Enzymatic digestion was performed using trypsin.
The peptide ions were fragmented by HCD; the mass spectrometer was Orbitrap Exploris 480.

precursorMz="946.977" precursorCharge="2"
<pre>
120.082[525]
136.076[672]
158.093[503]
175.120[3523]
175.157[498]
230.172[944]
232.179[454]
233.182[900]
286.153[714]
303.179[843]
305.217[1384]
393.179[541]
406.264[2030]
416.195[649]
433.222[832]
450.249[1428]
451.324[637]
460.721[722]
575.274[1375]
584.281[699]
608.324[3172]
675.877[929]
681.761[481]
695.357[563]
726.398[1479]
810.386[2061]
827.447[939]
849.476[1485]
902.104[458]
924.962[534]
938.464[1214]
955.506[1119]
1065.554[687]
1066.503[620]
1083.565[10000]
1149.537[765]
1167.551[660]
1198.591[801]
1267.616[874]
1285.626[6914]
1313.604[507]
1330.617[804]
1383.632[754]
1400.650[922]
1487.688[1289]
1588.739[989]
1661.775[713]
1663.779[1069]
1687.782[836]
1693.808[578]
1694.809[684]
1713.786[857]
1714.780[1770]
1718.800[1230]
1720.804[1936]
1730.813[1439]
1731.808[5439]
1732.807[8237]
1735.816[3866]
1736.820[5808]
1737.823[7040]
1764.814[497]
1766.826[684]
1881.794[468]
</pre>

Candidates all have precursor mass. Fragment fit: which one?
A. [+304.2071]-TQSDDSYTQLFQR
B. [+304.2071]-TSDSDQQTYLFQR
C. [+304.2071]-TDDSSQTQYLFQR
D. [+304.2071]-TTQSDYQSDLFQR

Option B, [+304.2071]-TSDSDQQTYLFQR.

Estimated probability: 0.99
Peak identities: y8+ at 1083.565; y10+ at 1285.626; y1+ at 175.120; b3+ at 608.324; b5+ at 810.386; b1+ at 406.264; y5+ at 726.398; y3+ at 450.249; whole tag at 305.217; y12+ at 1487.688; parent-NH3++ at 938.464; y7+ at 955.506; y6+ at 827.447; y11+ at 1400.650; y10-H2O+ at 1267.616; y2+ at 303.179; y3-NH3+ at 433.222; b9+ at 1330.617; y9+ at 1198.591; b8-H2O+ at 1149.537; y11-NH3+ at 1383.632; y2-NH3+ at 286.153; y8-H2O+ at 1065.554; Y immonium at 136.076; b8+ at 1167.551; b7+ at 1066.503; b4+ at 695.357; int. QTY at 393.179; F immonium at 120.082; y1-NH3+ at 158.093